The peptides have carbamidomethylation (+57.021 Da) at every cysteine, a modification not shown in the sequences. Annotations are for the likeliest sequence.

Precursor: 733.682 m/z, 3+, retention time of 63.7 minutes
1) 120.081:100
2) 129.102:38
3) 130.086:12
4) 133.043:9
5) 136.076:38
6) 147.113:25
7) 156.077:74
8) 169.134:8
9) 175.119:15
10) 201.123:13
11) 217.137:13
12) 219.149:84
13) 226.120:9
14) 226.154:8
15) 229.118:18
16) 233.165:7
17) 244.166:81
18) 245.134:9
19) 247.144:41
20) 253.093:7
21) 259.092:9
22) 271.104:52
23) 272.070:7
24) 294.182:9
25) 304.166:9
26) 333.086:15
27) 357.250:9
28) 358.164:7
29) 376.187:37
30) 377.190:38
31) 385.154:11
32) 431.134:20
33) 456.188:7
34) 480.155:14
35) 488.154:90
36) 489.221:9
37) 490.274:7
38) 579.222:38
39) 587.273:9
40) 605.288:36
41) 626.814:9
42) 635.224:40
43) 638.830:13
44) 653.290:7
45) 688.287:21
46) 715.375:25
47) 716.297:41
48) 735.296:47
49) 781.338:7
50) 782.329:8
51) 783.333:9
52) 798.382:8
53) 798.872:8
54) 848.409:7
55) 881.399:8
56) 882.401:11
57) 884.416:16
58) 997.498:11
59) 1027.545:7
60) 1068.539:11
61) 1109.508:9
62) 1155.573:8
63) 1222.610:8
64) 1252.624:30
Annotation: 120.081 (immonium F) | 219.149 (a2) | 247.144 (b2) | 129.102 (y1-H2O) | 376.187 (b3) | 1252.624 (y11) | 147.113 (y1) | 884.416 (y7) | 130.086 (y1-NH3) | 997.498 (y8) | 1068.539 (y9) | 294.182 (y2) | 626.814 (y11²⁺) | 1155.573 (y10) | 358.164 (int VEE)
Best match: FVEEVDNNPSALSEMDKFK, 99%
Mods: none; Bond coverage: 9 of 18; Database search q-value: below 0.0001; Observed mass: 2198.024 Da

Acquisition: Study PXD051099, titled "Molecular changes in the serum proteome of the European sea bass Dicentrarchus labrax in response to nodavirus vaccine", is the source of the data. Taxon: Dicentrarchus labrax. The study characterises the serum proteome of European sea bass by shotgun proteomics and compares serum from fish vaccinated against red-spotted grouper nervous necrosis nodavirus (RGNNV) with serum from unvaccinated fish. The sample: material: blood serum. Enzyme used for proteolysis: trypsin. Analysis was carried out on Orbitrap Exploris 480.